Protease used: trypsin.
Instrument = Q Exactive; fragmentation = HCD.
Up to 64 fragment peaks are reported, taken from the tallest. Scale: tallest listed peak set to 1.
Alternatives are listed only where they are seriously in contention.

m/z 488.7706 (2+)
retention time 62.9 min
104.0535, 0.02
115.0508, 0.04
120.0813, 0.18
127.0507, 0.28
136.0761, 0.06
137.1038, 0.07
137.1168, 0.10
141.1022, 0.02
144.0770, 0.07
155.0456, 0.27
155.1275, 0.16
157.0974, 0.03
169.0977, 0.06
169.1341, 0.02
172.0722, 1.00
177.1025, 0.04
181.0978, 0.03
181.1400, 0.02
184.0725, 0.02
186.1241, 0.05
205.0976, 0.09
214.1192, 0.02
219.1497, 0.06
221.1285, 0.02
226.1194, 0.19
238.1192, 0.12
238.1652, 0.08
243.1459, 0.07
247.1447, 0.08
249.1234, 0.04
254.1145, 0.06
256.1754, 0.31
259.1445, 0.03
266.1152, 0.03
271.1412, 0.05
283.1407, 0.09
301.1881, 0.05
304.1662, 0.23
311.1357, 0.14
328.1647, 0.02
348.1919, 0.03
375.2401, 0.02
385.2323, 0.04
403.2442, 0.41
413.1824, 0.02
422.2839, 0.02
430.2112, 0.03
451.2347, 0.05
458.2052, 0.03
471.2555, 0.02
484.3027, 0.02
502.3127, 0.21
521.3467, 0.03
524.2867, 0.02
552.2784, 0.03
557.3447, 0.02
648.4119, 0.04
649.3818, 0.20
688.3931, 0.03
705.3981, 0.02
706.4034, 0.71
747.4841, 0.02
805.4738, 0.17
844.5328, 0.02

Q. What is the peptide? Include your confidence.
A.
1. GNVGFVFTK[Label:13C(6)15N(2)]: 0.99

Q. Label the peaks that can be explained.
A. 155.1275 y1, 256.1754 y2, 403.2442 y3, 502.3127 y4, 649.3818 y5, 706.4034 y6, 805.4738 y7, 172.0722 b2, 271.1412 b3, 328.1647 b4, 137.1168 y1-18, 238.1652 y2-18, 385.2323 y3-18, 484.3027 y4-18, 688.3931 y6-18, 155.0456 b2-17, 254.1145 b3-17, 311.1357 b4-17, 458.2052 b5-17, 144.0770 a2, 243.1459 a3, 157.0974 internal-VG, 177.1025 internal-GF-28, 186.1241 internal-NV-28, 205.0976 internal-GF, 214.1192 internal-NV, 219.1497 internal-FV-28, 221.1285 internal-FT-28, 247.1447 internal-FV, 249.1234 internal-FT, 304.1662 internal-VGF, 348.1919 internal-VFT, 451.2347 internal-GFVF, 120.0813 imm(F)

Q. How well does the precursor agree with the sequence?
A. -0.3 ppm, based on a calculated m/z of 488.7707.